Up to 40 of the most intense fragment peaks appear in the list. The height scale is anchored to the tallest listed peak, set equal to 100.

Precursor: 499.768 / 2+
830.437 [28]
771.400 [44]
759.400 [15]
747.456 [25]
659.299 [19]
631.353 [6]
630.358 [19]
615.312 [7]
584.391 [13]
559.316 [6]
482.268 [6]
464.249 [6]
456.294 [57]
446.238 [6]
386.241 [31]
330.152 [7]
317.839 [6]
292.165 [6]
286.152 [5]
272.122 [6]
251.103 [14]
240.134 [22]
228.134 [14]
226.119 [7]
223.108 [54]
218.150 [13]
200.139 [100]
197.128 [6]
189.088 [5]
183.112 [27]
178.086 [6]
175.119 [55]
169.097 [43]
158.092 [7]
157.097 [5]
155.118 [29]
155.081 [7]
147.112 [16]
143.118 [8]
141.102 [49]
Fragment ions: 175.119 (y1), 141.102 (a2), 169.097 (b2), 830.437 (y8), 240.134 (b3), 630.358 (y6), 759.400 (y7), 158.092 (y1-NH3), 272.122 (internal-AEA), 446.238 (y4), 464.249 (y9 2+), 559.316 (y5), 286.152 (y2-H2O)
Plausible peptides:
  APAEALAAER (confidence 0.98)
Intensity explained: 33%
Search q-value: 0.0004
Species: Equus caballus

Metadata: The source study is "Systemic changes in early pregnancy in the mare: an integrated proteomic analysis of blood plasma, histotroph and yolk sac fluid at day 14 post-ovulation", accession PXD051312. The sample is from Equus caballus. Peptides were generated by digestion with trypsin. Fragmented using HCD.